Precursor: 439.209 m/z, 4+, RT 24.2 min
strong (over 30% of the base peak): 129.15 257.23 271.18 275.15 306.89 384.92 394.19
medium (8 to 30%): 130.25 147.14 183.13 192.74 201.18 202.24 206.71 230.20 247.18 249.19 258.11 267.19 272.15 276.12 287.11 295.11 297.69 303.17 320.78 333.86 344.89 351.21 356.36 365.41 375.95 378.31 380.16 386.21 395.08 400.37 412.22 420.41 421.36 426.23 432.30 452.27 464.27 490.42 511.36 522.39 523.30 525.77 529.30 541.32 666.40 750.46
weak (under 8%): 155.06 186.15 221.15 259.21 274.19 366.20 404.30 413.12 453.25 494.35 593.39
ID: HHHEVAGAGQHELGM(+15.99)K
P(correct): 0.99
Mods: oxidation on M15; Formula: C73H112N26O23S; Theoretical neutral mass: 1752.8114 Da; Bond coverage: 11 of 15; Order taken from the database: G9-H11, G14-M15
Ions assigned:
mz,ion
147.14,y1
351.21,y3
464.27,y4
593.39,y5
522.39,y10^2+
275.15,b2
412.22,b3
206.71,b3^2+
541.32,b4
271.18,b4^2+
320.78,b5^2+
356.36,b6^2+
384.92,b7^2+
420.41,b8^2+
129.15,y1-18
394.19,b3-18
247.18,a2
395.08,b3-18 13C
413.12,b3 13C

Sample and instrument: Proteins were proteolysed with trypsin. The instrument in this experiment was Orbitrap Fusion; ions were fragmented by HCD. Low-resolution MS/MS; allow 0.5 m/z on fragment masses.